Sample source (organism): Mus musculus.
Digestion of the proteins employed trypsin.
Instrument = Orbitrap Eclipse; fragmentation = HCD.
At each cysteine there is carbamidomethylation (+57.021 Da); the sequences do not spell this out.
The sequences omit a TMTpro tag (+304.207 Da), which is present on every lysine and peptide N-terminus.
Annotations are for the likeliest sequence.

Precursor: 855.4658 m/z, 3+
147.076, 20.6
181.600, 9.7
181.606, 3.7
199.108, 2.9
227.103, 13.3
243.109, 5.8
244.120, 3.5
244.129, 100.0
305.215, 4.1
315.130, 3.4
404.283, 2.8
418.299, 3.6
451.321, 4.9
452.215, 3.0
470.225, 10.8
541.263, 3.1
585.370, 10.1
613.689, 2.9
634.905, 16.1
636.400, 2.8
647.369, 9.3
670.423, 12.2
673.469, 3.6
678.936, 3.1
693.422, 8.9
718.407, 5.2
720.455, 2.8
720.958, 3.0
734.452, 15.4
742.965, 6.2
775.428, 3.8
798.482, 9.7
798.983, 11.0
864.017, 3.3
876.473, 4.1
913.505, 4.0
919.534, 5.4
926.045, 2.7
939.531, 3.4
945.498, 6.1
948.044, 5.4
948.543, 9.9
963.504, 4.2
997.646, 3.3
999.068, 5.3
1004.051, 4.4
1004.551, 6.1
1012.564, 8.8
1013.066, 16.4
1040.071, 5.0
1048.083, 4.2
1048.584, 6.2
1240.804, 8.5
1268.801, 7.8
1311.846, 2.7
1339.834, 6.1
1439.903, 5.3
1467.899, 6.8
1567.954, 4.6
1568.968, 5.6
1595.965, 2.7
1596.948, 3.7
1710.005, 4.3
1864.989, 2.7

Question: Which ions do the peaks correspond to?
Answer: [(147.08, "y1 +Q"), (244.13, "y2 +P"), (470.23, "y4 +PE"), (541.26, "y5 +A"), (404.28, "b1 +V"), (673.47, "b3 +LR"), (997.65, "b6 +PQV"), (585.37, "b8++ +TA"), (1268.80, "b9 +V"), (634.91, "b9++"), (1339.83, "b10 +A"), (670.42, "b10++"), (1467.90, "b11 +Q"), (734.45, "b11++"), (1595.97, "b12 +Q"), (798.48, "b12++"), (1710.01, "b13 +N"), (919.53, "b14++ +Q"), (948.04, "b15++ +G"), (1012.56, "b16++ +E"), (1048.08, "b17++ +A"), (227.10, "y2-NH3"), (452.22, "y4-H2O"), (939.53, "b15-NH3++"), (1004.05, "b16-NH3++"), (1240.80, "a9"), (1311.85, "a10"), (1439.90, "a11"), (1567.95, "a12"), (243.11, "int(QN)"), (315.13, "int(QGE)"), (305.22, "intact tag"), (798.98, "b12++ isotope"), (948.54, "b15++ isotope"), (1004.55, "b16-NH3++ isotope"), (1013.07, "b16++ isotope"), (1048.58, "b17++ isotope"), (1568.97, "a12 isotope")]

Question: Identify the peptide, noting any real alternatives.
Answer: VLRPQVTAVAQQNQGEAPEPQ [99%]

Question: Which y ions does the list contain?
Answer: y1, y2, y4 and y5.

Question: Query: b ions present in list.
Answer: b1, b3, b6, b8, b9, b10, b11, b12, b13, b14, b15, b16 and b17.

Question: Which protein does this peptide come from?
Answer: Cytoplasmic dynein 1 heavy chain 1 (Dync1h1, Q9JHU4), residues 481 to 501.